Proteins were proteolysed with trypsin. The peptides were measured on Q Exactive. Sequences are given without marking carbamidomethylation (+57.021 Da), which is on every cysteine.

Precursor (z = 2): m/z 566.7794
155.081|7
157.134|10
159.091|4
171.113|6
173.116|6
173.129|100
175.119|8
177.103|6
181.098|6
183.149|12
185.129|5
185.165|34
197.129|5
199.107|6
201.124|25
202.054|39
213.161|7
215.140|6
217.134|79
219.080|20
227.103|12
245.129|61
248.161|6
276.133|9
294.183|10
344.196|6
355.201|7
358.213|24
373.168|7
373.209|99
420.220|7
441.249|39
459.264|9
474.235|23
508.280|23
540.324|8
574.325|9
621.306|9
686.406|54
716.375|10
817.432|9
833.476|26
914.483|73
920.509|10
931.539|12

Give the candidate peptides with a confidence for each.
AM(ox)PTFQFFK
Match confidence: 99%

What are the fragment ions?
mz,ion
155.081,b2-CH4SO
219.080,b2
294.183,y2
441.249,y3
716.375,y5
817.432,y6
914.483,y7

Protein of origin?
Thioredoxin (THAPSDRAFT_41697, B8C830, Thalassiosira pseudonana), residues 73 to 81.

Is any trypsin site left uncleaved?
No site was missed.